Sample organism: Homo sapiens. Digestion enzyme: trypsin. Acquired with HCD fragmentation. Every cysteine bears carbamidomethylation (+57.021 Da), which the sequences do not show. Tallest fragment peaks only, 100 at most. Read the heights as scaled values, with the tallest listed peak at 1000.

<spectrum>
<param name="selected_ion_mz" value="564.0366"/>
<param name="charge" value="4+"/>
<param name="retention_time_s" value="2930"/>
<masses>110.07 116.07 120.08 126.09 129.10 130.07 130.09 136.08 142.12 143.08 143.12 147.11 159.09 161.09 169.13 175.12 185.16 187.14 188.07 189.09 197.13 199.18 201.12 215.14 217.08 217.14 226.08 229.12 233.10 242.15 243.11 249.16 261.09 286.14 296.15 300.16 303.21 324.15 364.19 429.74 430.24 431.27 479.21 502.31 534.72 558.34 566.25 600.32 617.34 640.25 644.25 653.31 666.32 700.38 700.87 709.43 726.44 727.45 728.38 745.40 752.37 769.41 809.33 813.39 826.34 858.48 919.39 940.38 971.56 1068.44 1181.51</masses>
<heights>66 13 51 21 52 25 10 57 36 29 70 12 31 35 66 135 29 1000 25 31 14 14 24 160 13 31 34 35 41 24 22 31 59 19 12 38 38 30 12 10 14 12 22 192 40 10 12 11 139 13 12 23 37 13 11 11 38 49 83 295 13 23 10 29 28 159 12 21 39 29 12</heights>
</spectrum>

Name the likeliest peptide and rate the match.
{"TLMENQHWNQLIQDAQKR": "99%"}

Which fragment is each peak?
- 110.07: imm. H
- 159.09: imm. W
- 175.12: y1+
- 187.14: a2+
- 197.13: b2-H2O+
- 215.14: b2+
- 233.10: int ME-CO
- 242.15: int QL
- 243.11: int NQ
- 261.09: int ME
- 296.15: int HW-CO
- 303.21: y2+
- 324.15: int HW
- 364.19: y6-H2O++
- 429.74: y7++
- 431.27: y3+
- 502.31: y4+
- 566.25: int NQHW
- 617.34: y5+
- 700.38: y11++
- 728.38: y6-NH3+
- 745.40: y6+
- 858.48: y7+
- 971.56: y8+